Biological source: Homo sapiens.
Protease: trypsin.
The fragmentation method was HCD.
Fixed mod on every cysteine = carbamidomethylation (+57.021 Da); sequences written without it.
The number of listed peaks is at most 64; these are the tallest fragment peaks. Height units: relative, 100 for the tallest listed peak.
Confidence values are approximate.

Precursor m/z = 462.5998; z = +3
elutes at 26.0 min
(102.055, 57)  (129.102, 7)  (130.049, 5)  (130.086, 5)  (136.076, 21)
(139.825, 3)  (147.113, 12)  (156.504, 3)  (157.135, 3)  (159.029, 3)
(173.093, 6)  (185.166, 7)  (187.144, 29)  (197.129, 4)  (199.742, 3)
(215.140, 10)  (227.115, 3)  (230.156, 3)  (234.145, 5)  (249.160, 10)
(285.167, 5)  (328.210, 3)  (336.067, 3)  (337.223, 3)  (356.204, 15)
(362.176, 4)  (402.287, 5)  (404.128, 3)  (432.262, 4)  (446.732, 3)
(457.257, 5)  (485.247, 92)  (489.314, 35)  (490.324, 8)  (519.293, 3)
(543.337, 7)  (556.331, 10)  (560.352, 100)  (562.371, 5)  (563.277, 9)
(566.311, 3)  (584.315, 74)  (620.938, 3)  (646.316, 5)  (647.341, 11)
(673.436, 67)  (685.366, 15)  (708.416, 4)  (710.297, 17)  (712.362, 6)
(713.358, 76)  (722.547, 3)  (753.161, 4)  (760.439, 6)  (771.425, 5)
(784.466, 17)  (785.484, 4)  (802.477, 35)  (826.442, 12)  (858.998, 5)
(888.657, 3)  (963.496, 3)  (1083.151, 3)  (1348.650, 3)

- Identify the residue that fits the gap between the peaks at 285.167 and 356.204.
  The gap is 71.037, which matches alanine (A), residue mass 71.037.

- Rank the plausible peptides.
  RQAEVELASRVK [almost certain, 99%]

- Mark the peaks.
  102.06 is imm. E, 129.10 is y1-H2O+, 130.09 is y1-NH3+, 147.11 is y1+, 285.17 is b2+, 328.21 is a3+, 337.22 is y6++, 356.20 is b3+, 402.29 is y3+, 485.25 is b4+, 489.31 is y4+, 560.35 is y5+, 584.32 is b5+, 673.44 is y6+, 685.37 is a6+, 713.36 is b6+, 784.47 is y7-H2O+, 802.48 is y7+, 826.44 is b7+

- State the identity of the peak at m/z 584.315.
  m/z 584.315: b5+, the first 5 residues (RQAEV), charge 1+.